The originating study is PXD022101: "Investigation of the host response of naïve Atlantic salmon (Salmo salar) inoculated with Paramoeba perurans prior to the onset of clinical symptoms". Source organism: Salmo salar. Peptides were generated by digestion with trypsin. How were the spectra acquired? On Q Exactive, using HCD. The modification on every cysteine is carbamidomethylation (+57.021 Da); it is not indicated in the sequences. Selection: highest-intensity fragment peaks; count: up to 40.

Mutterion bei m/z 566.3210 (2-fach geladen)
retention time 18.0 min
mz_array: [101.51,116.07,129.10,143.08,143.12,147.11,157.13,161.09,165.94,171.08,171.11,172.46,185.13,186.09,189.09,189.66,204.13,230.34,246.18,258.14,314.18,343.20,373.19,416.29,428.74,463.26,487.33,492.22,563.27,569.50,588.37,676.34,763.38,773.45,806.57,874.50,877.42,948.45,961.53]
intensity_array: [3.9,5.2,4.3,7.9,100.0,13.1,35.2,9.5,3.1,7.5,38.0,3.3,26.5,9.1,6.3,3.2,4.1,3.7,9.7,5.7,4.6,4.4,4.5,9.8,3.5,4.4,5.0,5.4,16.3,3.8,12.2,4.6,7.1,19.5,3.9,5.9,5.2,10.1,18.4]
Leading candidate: AVSTGQTAGLVK
Reliability: near certain
Other contenders: -
Mods: none
Matched intensity: 62%
Backbone bonds with an ion: 8 of 11
Observed mass: 1130.627 Da
Labelled peaks:
mz,ion
143.12,a2
171.11,b2
773.45,y8
961.53,y10
147.11,y1
588.37,y6
416.29,y4
246.18,y2
161.09,int. ST-CO
186.09,int. GQ
171.08,int. ST-H2O
189.09,int. ST
874.50,y9
258.14,b3
487.33,y5
343.20,int. TAGL
129.10,y1-H2O